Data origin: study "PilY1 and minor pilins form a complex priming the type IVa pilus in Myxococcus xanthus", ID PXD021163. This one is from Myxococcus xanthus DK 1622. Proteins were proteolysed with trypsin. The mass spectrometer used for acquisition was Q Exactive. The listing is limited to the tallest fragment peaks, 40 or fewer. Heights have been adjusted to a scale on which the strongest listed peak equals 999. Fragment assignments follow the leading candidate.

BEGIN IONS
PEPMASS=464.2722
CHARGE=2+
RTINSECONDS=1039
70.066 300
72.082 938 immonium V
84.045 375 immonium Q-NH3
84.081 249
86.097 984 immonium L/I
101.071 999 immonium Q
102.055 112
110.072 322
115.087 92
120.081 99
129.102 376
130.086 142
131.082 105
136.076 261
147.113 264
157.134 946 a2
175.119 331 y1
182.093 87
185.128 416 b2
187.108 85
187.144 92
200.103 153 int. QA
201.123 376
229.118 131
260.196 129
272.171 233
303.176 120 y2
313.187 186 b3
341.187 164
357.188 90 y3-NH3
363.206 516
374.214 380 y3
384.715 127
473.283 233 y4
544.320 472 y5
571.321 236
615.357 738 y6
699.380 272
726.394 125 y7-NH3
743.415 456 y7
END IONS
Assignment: ALQAAVAQR
Assignment confidence: 99%
Molecular formula: C39H70N14O12
Calculated monoisotopic mass: 926.5298 Da
Protein's organism: Myxococcus xanthus
Observed mass: 926.530 Da